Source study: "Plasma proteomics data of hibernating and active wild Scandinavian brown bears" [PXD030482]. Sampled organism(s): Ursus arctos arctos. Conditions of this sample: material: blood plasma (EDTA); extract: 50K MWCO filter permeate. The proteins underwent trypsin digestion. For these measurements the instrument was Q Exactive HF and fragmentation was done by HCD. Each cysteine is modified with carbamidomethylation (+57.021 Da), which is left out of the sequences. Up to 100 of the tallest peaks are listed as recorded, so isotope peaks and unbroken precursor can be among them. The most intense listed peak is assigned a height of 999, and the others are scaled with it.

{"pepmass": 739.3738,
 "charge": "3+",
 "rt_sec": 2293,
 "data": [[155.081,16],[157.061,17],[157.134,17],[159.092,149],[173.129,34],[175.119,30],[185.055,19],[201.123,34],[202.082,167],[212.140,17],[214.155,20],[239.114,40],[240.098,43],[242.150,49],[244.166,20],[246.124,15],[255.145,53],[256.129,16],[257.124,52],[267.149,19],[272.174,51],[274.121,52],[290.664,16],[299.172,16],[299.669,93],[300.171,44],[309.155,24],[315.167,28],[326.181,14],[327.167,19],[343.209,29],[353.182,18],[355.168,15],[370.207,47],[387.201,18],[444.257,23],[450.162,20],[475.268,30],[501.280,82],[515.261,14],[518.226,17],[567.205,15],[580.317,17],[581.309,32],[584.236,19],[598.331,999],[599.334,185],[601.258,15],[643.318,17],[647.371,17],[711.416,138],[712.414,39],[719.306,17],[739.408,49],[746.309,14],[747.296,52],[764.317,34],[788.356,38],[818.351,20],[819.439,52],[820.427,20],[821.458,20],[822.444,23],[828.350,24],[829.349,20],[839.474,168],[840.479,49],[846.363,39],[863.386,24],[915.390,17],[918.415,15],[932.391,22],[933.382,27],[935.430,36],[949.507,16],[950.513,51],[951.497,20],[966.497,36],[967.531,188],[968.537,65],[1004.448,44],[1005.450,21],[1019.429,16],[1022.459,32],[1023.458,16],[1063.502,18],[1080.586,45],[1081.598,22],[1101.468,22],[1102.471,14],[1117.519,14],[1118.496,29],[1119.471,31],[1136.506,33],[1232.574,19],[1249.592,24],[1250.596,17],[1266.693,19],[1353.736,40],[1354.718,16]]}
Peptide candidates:
* SNIGDNYVSWIQQLPGTAPR, 99%
Calculated mass: 2215.1022 Da
Error: -1.2 ppm
Backbone bonds with an ion: 16 of 19
Marked peaks:
internal PG	155.081
W immonium	159.092
y1	175.119
b2-NH3	185.055
b2	202.082
internal IQ-CO	214.155
internal IQ	242.150
internal SW-CO	246.124
y2-NH3	255.145
internal PGT	256.129
internal QQ	257.124
y2	272.174
internal SW	274.121
y6-H2O++	290.664
y6++	299.669
internal WI	300.171
b3	315.167
y3-NH3	326.181
internal PGTA	327.167
y3	343.209
b4-NH3	355.168
internal IQQ	370.207
internal SWI	387.201
y4	444.257
internal GDNY	450.162
y9-H2O++	475.268
y5	501.280
internal SWIQ	515.261
y6-H2O	580.317
y6-NH3	581.309
b6-NH3	584.236
y6	598.331
y6 isotope	599.334
b6	601.258
y7	711.416
y7 isotope	712.414
b7-H2O	746.309
b7-NH3	747.296
b7	764.317
y8-H2O	821.458
y8-NH3	822.444
y8	839.474
y8 isotope	840.479
b8-NH3	846.363
b8	863.386
b9-NH3	933.382
y9-NH3	950.513
y9	967.531
y9 isotope	968.537
b10-H2O	1118.496
b10-NH3	1119.471
b10	1136.506
b11-NH3	1232.574
b11	1249.592
b11 isotope	1250.596
y11	1266.693
y12	1353.736